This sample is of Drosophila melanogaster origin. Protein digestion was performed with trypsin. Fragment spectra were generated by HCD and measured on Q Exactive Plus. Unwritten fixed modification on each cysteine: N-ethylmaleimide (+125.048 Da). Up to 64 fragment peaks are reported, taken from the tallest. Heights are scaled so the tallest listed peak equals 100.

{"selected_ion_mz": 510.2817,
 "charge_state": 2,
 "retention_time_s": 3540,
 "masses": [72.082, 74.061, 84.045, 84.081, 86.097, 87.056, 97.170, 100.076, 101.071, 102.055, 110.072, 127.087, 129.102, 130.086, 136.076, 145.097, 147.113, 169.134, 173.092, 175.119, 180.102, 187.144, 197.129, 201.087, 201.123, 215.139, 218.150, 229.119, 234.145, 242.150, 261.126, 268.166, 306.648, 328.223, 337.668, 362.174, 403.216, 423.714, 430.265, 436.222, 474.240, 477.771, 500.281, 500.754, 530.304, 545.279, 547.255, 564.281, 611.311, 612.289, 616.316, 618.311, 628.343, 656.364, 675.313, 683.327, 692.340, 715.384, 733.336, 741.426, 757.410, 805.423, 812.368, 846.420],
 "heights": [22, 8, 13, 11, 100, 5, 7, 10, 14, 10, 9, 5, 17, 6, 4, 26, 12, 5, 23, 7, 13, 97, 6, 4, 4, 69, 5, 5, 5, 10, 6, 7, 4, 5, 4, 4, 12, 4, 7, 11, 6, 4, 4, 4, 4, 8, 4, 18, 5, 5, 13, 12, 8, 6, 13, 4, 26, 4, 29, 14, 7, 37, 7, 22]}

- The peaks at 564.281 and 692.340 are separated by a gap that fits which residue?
  Observed difference: 128.059. Matching residue: glutamine (Q). Residue mass: 128.059.

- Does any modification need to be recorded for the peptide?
  Yes. The peptide carries the following: oxidation on M7.

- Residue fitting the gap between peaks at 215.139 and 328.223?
  The separation is 113.084, consistent with leucine or isoleucine (L/I) at residue mass 113.084.

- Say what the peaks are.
  147.113 y1, 218.150 y2, 436.222 y4, 564.281 y5, 692.340 y6, 805.423 y7, 403.216 y7++, 215.139 b2, 328.223 b3, 129.102 y1-H2O, 130.086 y1-NH3, 201.123 y2-NH3, 500.281 y5-CH4SO, 547.255 y5-NH3, 628.343 y6-CH4SO, 675.313 y6-NH3, 741.426 y7-CH4SO, 197.129 b2-H2O, 74.061 a1, 187.144 a2, 242.150 int IQ, 84.045 immonium Q-NH3, 84.081 immonium K-NH3, 86.097 immonium L/I, 101.071 immonium Q

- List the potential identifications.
  TLIQQAM[+15.9949]AK
Confidence in the match: 99%
Likely co-fragmented peptide: HQAFQAEVAANQGR, 3+, precursor 509.59. Ions: 175.119 y1, 474.240 y4, 545.279 y5, 612.289 b5, 616.316 y6, 683.327 b6, 715.384 y7, 812.368 b7